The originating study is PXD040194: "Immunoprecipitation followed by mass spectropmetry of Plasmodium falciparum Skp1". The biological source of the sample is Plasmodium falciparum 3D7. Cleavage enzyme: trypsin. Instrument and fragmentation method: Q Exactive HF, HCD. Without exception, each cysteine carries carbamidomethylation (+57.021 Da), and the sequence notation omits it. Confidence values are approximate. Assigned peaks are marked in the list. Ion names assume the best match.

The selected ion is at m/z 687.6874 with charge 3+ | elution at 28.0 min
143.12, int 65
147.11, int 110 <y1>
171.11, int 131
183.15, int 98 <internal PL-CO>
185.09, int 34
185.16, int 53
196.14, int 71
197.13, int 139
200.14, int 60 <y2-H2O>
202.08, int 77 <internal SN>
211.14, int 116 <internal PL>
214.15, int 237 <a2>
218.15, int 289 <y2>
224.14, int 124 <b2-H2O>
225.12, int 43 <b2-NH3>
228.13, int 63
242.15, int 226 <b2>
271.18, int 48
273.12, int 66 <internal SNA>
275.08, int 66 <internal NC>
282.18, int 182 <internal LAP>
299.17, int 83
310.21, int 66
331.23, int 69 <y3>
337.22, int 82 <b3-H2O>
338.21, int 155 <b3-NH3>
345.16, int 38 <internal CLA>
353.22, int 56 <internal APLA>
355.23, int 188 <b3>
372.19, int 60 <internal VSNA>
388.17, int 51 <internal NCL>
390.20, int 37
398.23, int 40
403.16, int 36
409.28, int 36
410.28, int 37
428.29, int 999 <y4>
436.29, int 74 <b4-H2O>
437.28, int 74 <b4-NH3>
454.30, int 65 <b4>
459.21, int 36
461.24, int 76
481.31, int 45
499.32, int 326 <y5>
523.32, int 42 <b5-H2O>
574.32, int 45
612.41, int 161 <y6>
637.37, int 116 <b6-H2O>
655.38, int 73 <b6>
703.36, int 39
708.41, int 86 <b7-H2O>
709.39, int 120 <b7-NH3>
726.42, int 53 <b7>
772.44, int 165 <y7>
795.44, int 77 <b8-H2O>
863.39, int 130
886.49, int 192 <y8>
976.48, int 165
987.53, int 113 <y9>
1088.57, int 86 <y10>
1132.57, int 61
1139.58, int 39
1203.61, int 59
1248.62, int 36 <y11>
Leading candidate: QLIVSNASCTTNCLAPLAK
Confidence: near certain, 99%
Molecular formula: C86H149N25O29S2; Calculated monoisotopic mass: 2060.0394 Da; Precursor error: +0.4 ppm; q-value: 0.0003; Source protein: Glyceraldehyde-3-phosphate dehydrogenase (PF3D7_1462800, Q8IKK7); Protein positions: 145-163; Order taken from the database: Q1-L2, S5-N6